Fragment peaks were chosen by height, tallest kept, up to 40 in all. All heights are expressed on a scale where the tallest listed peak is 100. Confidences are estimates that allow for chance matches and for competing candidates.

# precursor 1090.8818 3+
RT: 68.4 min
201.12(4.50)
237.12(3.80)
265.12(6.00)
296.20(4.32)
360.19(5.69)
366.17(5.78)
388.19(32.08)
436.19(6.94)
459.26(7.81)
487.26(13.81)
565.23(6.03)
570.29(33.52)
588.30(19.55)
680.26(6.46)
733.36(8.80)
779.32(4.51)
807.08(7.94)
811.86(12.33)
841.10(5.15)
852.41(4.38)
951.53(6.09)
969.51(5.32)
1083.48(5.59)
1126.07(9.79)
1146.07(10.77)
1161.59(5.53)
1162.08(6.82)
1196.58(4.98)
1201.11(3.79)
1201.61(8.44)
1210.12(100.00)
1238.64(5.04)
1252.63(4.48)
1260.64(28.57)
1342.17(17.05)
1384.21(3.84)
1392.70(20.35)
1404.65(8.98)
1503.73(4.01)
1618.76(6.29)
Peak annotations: 951.53 y8, 1126.07 y21^2, 1161.59 y22^2, 1210.12 y23^2, 1260.64 y24^2, 1342.17 y25^2, 1392.70 y26^2, 388.19 b3, 487.26 b4, 588.30 b5, 852.41 b7, 1201.11 y23-H2O^2, 1201.61 y23-NH3^2, 570.29 b5-H2O, 733.36 b6-H2O, 360.19 a3, 459.26 a4, 201.12 internal VT, 237.12 internal TY-CO, 265.12 internal TY, 366.17 internal TYT
First choice: (-17.03)-QYLVTYTPAAGGETQEVTVRGDTTTTMLRK
ID confidence: probable
Mass error: -0.1 ppm
Bonds covered: 8 of 29
Measured neutral mass: 3269.624 Da

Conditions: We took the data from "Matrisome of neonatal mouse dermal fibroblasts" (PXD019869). The sample derives from Mus musculus. Proteolysis was carried out with trypsin. The mass spectrometer was LTQ Orbitrap Velos.